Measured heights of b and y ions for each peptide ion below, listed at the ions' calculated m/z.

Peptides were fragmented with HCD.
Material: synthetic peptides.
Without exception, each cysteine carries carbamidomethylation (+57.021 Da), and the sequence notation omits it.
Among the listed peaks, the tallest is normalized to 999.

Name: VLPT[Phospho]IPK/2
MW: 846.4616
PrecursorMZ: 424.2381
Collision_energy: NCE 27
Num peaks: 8
147.113 110 y1
213.160 799 b2
244.166 380 y2
318.162 999 y5^2
357.250 70 y3
374.704 100 y6^2
635.316 509 y5
748.400 70 y6

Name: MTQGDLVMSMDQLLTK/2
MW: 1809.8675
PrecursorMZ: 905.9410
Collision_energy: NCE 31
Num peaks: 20
147.113 90 y1
233.095 90 b2
248.160 180 y2
361.154 20 b3
361.245 180 y3
418.175 60 b4
468.247 50 y8^2
474.329 110 y4
533.202 150 b5
602.387 180 y5
646.286 100 b6
717.414 100 y6
745.355 70 b7
848.455 160 y7
935.487 480 y8
1066.527 999 y9
1165.596 450 y10
1278.680 180 y11
1393.707 70 y12
1450.728 210 y13

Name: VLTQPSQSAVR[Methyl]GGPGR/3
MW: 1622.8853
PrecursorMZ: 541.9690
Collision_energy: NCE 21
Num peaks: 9
213.160 140 b2
314.207 40 b3
435.749 10 y9^2
442.266 60 b4
543.294 20 y11^2
591.821 999 y12^2
655.850 150 y13^2
706.374 519 y14^2
762.916 20 y15^2

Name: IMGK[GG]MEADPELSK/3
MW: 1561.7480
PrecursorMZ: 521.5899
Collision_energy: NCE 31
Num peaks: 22
147.113 70 y1
234.145 190 y2
245.132 130 b2
287.166 240 y5^2
302.153 20 b3
344.679 20 y6^2
347.229 180 y3
476.271 60 y4
544.291 40 b4
573.324 999 y5
631.308 160 y10^2
659.819 150 y11^2
675.332 40 b5
688.351 210 y6
725.339 180 y12^2
759.388 290 y7
804.374 30 b6
875.411 10 b7
888.431 270 y8
990.438 20 b8
1019.471 400 y9
1216.534 10 b10

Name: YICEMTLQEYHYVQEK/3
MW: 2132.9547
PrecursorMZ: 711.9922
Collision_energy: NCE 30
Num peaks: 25
147.113 190 y1
276.155 170 y2
277.155 360 b2
402.206 30 y6^2
404.214 180 y3
437.185 130 b3
483.738 70 y7^2
503.282 270 y4
566.228 20 b4
612.288 160 y9^2
666.346 400 y5
668.830 250 y10^2
719.354 360 y11^2
784.874 539 y12^2
803.405 370 y6
849.396 320 y13^2
929.411 999 y14^2
929.911 390 b14^2
966.468 360 y7
985.953 70 y15^2
1095.510 420 y8
1223.569 370 y9
1336.653 200 y10
1437.701 220 y11
1568.741 90 y12

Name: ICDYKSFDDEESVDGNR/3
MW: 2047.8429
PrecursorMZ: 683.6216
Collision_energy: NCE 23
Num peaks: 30
175.119 43 y1
274.122 434 b2
324.159 87 y6^2
346.183 304 y3
388.680 43 y7^2
389.149 87 b3
461.210 847 y4
510.715 22 y9^2
515.221 109 b8^2
552.212 43 b4
560.279 434 y5
572.734 130 b9^2
637.256 369 b10^2
647.311 912 y6
701.777 608 b11^2
745.293 369 b12^2
749.326 65 y13^2
776.353 348 y7
794.827 43 b13^2
830.858 152 y14^2
852.341 130 b14^2
888.371 999 y15^2
905.396 87 y8
914.408 22 b7
968.387 673 y16^2
1020.423 65 y9
1029.435 65 b8
1144.462 65 b9
1273.504 109 b10
1402.547 43 b11

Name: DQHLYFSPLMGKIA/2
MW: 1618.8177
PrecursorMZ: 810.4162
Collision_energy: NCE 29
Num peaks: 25
203.139 150 y2
244.093 80 b2
331.234 150 y3
381.152 999 b3
388.255 280 y4
494.236 709 b4
494.730 100 b8^2
519.296 110 y5
551.272 100 b9^2
657.299 470 b5
688.873 380 y12^2
709.350 90 b12^2
729.433 250 y7
752.903 470 y13^2
765.892 549 b13^2
804.367 280 b6
816.465 190 y8
891.400 370 b7
963.533 190 y9
1101.536 400 b9
1126.597 320 y10
1232.577 250 b10
1239.681 150 y11
1289.598 220 b11
1417.693 40 b12

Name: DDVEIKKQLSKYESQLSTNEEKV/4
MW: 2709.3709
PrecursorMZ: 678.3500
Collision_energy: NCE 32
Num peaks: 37
118.086 278 y1
231.061 943 b2
246.181 666 y2
309.658 37 y5^2
330.130 481 b3
360.182 92 y6^2
375.224 333 y3
403.698 74 y7^2
459.172 518 b4
460.240 55 y8^2
478.756 55 b8^2
483.265 111 b12^3
504.266 222 y4
555.289 130 b14^3
572.256 130 b5
585.632 55 y15^3
597.976 92 b15^3
618.309 592 y5
628.318 278 y16^3
642.862 55 b11^2
664.681 37 b17^3
719.357 592 y6
724.393 130 b12^2
751.409 92 y19^3
788.914 185 b13^2
794.423 148 y20^3
806.389 999 y7
821.402 92 y14^2
827.446 130 y21^3
828.446 92 b7
832.430 204 b14^2
896.460 518 b15^2
919.473 314 y8
953.002 111 b16^2
996.518 92 b17^2
1006.021 55 y17^2
1047.532 74 y9

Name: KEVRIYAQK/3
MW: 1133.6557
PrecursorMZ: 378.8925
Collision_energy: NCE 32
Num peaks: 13
147.113 999 y1
257.161 480 b4^2
258.145 719 b2
275.171 160 y2
346.208 240 y3
395.235 200 b6^2
430.753 519 b7^2
439.266 759 y7^2
494.782 240 b8^2
503.788 959 y8^2
509.272 160 y4
789.462 160 b6
877.525 160 y7

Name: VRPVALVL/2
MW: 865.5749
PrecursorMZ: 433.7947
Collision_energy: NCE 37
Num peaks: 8
132.102 320 y1
231.170 100 y2
256.177 170 b2
262.171 20 b5^2
452.298 90 b4
523.335 909 b5
636.419 999 b6
735.488 90 b7

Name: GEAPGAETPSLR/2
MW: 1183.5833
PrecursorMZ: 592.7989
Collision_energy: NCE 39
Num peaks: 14
175.119 160 y1
187.071 430 b2
258.108 70 b3
288.203 30 y2
355.161 90 b4
375.235 20 y3
464.248 270 y9^2
472.288 370 y4
573.336 370 y5
702.378 260 y6
773.415 270 y7
830.437 999 y8
927.489 450 y9
998.527 30 y10

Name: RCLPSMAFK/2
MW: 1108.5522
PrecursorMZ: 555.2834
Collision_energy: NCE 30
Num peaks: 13
147.113 689 y1
294.181 490 y2
317.139 20 b2
365.218 130 y3
373.178 30 b6^2
408.696 30 b7^2
430.223 90 b3
496.259 30 y4
614.308 220 b5
680.344 80 y6
745.348 380 b6
816.385 999 b7
963.454 490 b8

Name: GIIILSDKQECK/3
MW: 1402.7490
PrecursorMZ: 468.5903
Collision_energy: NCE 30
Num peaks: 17
147.113 110 y1
171.113 280 b2
284.197 120 b3
307.143 210 y2
346.673 30 y5^2
404.187 50 y6^2
436.186 50 y3
447.703 360 y7^2
504.245 999 y8^2
560.787 689 y9^2
564.245 100 y4
617.329 699 y10^2
692.340 140 y5
807.367 130 y6
894.399 579 y7
1007.483 559 y8
1120.567 20 y9